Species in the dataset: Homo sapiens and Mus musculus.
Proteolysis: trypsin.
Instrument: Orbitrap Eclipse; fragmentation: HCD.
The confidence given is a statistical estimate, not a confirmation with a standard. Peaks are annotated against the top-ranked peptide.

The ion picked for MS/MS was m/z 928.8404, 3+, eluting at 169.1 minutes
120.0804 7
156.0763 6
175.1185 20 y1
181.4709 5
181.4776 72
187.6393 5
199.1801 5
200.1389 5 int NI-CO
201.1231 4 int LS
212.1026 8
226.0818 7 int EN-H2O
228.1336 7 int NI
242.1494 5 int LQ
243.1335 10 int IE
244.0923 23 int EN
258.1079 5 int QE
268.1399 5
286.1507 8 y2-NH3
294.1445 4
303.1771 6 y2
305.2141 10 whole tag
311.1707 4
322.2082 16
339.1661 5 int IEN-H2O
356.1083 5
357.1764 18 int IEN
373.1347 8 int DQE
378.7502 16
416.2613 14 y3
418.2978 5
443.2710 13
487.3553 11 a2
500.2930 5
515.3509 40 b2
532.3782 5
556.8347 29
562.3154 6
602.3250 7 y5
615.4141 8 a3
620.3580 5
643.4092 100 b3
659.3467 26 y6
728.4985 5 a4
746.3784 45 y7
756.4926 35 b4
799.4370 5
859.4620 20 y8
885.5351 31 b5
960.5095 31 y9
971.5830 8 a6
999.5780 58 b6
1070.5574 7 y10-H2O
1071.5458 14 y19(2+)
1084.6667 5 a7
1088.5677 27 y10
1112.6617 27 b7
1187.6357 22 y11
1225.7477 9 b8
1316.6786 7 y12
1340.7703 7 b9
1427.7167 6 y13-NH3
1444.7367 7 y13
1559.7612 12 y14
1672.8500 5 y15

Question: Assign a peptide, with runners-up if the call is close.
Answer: (tmtpro)-PLQIENIIDQEVQTLSGGELQR (confident, 99%)